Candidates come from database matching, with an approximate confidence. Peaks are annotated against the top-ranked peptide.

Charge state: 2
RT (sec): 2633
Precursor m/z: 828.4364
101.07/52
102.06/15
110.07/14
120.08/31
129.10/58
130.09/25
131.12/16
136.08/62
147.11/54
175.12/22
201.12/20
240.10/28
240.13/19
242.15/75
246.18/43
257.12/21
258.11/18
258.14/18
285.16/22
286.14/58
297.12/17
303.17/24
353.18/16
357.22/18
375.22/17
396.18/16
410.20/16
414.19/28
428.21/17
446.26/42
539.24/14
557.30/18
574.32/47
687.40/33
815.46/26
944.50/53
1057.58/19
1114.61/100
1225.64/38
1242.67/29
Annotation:
  147.11 y1 +K
  246.18 y2 +V
  375.22 y3 +E
  446.26 y4 +A
  574.32 y5 +Q
  687.40 y6 +I
  815.46 y7 +Q
  944.50 y8 +E
  1057.58 y9 +L
  1114.61 y10 +G
  1242.67 y11 +Q
  286.14 b3 +GDL
  414.19 b4 +Q
  129.10 y1-H2O
  130.09 y1-NH3
  357.22 y3-H2O
  557.30 y5-NH3
  1225.64 y11-NH3
  396.18 b4-H2O
  258.14 a3
  240.10 int(EQ-H2O)
  242.15 int(LQ)
  257.12 int(QQ)
  258.11 int(EQ)
  428.21 int(QGLE)
  101.07 immonium Q
  102.06 immonium E
Match: GDLQQGLEQIQAEVK
Certainty: firm
PTMs: none | Calculated mass: 1654.8526 Da | Share of listed intensity explained: 77% | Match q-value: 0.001 | From protein: CobW/HypB/UreG nucleotide-binding domain-containing protein (PCOR1329_LOCUS43850, A0ABN9TZI8) | Observed mass: 1654.858 Da | Residues whose order the peaks leave open: G1-L3

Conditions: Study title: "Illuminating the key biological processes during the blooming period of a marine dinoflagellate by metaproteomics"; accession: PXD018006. Sample organism: Prorocentrum donghaiense. Recorded for this sample: material: cells (field phytoplankton); setting: coastal sea, dinoflagellate bloom area; extract: tryptic peptides, high-pH reversed-phase fraction. Cleaved with trypsin. The instrument was Q Exactive HF, and the fragmentation method was HCD.